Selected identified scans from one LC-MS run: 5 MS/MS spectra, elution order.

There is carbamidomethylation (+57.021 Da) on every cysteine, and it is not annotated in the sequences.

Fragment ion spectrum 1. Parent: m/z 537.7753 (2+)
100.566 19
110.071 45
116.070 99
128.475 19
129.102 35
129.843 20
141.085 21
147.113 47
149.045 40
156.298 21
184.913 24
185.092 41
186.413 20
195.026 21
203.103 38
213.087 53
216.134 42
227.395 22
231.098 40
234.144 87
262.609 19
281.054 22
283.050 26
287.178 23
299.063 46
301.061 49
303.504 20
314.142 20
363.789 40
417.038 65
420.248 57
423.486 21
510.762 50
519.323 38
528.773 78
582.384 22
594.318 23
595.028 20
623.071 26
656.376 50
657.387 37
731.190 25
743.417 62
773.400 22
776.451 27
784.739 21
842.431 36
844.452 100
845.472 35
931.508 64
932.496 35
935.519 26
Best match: [Acetyl]-TSTSHVSVSK, 0.99
Precursor error: +0.7 ppm
Neutral mass: 1073.536 Da
Order not fixed by the main ion series: T1-S2, S7-V8
Ion assignments:
  147.113 y_1
  234.144 y_2
  420.248 y_4
  519.323 y_5
  656.376 y_6
  743.417 y_7
  844.452 y_8
  231.098 b_2
  129.102 y_1-H2O
  216.134 y_2-H2O
  213.087 b_2-H2O
  116.070 a_1
  203.103 a_2
  528.773 p-H2O++
  110.071 immonium H

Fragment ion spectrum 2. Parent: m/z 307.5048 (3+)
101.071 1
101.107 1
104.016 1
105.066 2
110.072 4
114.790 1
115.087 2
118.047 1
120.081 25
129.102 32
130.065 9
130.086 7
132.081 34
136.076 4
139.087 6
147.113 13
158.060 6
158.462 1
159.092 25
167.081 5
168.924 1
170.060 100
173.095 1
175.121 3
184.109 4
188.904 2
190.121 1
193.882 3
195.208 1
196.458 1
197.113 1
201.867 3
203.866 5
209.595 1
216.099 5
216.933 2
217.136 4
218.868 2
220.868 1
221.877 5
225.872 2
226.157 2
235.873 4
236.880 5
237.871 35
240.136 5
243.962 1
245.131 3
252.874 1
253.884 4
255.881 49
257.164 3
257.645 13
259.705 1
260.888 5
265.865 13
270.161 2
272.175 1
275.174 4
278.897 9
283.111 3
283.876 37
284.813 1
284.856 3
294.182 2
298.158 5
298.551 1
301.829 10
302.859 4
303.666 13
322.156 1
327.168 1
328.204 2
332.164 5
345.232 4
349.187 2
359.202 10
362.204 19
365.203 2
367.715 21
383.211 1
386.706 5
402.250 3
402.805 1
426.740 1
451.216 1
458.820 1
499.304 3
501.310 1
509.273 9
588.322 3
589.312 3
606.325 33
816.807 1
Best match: WKPFSQK, 0.99
Precursor error: +1.1 ppm
Neutral mass: 919.493 Da
Order not fixed by the main ion series: none
Ion assignments:
  147.113 y_1
  275.174 y_2
  362.204 y_3
  509.273 y_4
  606.325 y_5
  303.666 y_5++
  367.715 y_6++
  129.102 y_1-H2O
  130.086 y_1-NH3
  173.095 y_3-NH3++
  359.202 y_6-NH3++
  298.158 b_2-NH3
  301.829 p-NH3+++
  332.164 int. PFS
  101.071 immonium Q
  101.107 immonium K
  120.081 immonium F
  159.092 immonium W

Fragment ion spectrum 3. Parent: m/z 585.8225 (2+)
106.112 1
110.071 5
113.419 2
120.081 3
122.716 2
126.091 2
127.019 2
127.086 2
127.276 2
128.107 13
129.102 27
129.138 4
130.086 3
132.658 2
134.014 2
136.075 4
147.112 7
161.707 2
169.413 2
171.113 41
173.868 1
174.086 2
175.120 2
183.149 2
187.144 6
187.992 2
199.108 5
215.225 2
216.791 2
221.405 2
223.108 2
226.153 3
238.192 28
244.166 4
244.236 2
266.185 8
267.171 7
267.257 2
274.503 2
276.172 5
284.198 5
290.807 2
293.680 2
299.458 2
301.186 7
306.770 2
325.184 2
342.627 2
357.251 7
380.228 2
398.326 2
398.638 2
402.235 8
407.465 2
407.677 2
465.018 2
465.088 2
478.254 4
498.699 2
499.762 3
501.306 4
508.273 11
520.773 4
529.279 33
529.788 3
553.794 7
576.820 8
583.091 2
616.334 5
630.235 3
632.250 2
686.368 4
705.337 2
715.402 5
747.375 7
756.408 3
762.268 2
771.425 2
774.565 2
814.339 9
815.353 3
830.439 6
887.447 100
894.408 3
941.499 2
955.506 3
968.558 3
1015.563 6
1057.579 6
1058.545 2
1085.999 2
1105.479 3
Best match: [Acetyl]-IKGDVDVTGPK, 0.95; else IK[Acetyl]GDVDVTGPK, 0.05
The site of the modification is ambiguous.
Precursor error: +1.1 ppm
Neutral mass: 1169.630 Da
Order not fixed by the main ion series: none
Ion assignments, assuming the first:
  147.112 y_1
  244.166 y_2
  301.186 y_3
  402.235 y_4
  501.306 y_5
  616.334 y_6
  715.402 y_7
  830.439 y_8
  887.447 y_9
  508.273 y_10++
  284.198 b_2
  129.102 y_1-H2O
  130.086 y_1-NH3
  226.153 y_2-H2O
  499.762 y_10-NH3++
  266.185 b_2-H2O
  267.171 b_2-NH3
  128.107 a_1
  576.820 p-H2O++

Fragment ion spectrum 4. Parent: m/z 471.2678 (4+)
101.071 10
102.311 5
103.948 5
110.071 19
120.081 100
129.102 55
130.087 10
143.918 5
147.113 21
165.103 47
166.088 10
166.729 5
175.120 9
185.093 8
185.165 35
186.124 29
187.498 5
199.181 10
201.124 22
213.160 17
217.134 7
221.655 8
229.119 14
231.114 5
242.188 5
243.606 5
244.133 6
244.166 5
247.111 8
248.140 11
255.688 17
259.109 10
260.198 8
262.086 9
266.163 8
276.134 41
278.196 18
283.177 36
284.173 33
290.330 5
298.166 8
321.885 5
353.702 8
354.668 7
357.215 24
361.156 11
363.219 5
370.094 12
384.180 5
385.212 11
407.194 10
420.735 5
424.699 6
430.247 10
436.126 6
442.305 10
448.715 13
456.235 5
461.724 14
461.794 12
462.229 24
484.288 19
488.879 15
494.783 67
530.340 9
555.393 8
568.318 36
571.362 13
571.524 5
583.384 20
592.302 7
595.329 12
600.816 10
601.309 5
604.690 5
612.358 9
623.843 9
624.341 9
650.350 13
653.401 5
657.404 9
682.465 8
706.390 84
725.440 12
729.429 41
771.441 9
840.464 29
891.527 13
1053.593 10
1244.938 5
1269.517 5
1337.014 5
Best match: LKDIIVM[Oxidation]NVDLQSIHK, 0.99
Precursor error: +1.4 ppm
Neutral mass: 1881.042 Da
Order not fixed by the main ion series: L1-K2, N8-V9, S13-I14
Ion assignments:
  147.113 y_1
  284.173 y_2
  484.288 y_4
  612.358 y_5
  725.440 y_6
  363.219 y_6++
  840.464 y_7
  420.735 y_7++
  1053.593 y_9
  600.816 y_10++
  650.350 y_11++
  242.188 b_2
  357.215 b_3
  583.384 b_5
  682.465 b_6
  129.102 y_1-H2O
  130.087 y_1-NH3
  266.163 y_2-H2O
  595.329 y_5-NH3
  298.166 y_5-NH3++
  592.302 y_10-NH3++
  555.393 a_5
  101.071 immonium Q
  110.071 immonium H

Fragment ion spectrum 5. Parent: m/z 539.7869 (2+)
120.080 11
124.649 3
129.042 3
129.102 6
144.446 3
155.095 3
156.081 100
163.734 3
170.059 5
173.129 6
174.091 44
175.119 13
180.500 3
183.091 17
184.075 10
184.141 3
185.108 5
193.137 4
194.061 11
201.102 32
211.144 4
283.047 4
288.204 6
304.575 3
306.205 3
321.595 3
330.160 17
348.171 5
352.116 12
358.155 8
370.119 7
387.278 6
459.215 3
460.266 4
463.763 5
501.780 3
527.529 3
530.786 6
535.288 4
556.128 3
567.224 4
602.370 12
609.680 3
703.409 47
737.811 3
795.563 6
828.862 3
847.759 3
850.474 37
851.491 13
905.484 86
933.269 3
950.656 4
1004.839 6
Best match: [Acetyl]-WFTSQVIR, 0.99
Precursor error: -1.4 ppm
Neutral mass: 1077.559 Da
Order not fixed by the main ion series: S4-Q5
Ion assignments:
  175.119 y_1
  288.204 y_2
  387.278 y_3
  602.370 y_5
  703.409 y_6
  850.474 y_7
  358.155 b_2-H2O
  201.102 a_1
  348.171 a_2
  530.786 p-H2O++
  120.080 immonium F

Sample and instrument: Organism(s): Homo sapiens. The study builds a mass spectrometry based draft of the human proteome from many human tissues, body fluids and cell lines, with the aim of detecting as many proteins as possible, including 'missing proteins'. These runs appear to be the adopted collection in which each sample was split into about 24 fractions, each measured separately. Digestion was done with trypsin. The spectra were recorded with HCD fragmentation.